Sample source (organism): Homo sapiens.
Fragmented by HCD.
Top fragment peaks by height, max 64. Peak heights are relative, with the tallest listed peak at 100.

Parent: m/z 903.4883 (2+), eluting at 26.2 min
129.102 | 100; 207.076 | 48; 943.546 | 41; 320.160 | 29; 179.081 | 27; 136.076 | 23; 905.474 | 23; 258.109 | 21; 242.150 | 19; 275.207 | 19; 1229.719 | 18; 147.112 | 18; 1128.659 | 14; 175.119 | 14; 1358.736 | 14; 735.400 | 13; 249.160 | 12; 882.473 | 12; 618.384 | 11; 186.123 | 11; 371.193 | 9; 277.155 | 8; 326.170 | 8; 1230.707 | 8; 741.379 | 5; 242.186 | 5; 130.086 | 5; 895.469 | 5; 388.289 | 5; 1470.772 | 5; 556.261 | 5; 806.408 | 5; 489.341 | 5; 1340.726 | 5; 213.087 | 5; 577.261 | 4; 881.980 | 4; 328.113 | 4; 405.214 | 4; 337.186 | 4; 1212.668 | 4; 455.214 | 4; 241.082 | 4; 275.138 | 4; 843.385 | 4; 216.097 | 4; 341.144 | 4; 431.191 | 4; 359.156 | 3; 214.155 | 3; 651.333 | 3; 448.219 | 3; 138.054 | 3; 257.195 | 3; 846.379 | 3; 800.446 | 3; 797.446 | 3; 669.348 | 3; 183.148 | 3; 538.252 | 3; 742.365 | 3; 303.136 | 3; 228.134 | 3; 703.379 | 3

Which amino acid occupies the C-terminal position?
Lysine [K].

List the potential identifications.
1. [Carbamyl]-YLQETGKPLDETLKK - 99%

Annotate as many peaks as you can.
y1-H2O at 129.102, y1-NH3 at 130.086, immonium Y at 136.076, y1 at 147.112, a1 at 179.081, int. GK at 186.123, b1 at 207.076, int. LQ-CO at 214.155, int. LQ at 242.150, int. LK at 242.186, y2-H2O at 257.195, int. QE at 258.109, y2 at 275.207, b2 at 320.160, int. PLD at 326.170, int. QET-H2O at 341.144, int. QET at 359.156, int. LQE at 371.193, y3 at 388.289, b3-NH3 at 431.191, b3 at 448.219, int. PLDE at 455.214, y4 at 489.341, int. PLDET at 556.261, b4 at 577.261, y5 at 618.384, int. PLDETL at 669.348, y13-NH3^2+ at 735.400, y14^2+ at 800.446, y8 at 943.546, y10 at 1128.659, y11-NH3 at 1212.668, y11 at 1229.719, y12-H2O at 1340.726, y12 at 1358.736

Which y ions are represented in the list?
y1, y2, y3, y4, y5, y8, y10, y11, y12 and y14.

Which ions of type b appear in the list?
b1, b2, b3 and b4.

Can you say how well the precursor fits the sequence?
m/z calculated: 903.4858. Resulting error: +2.7 ppm.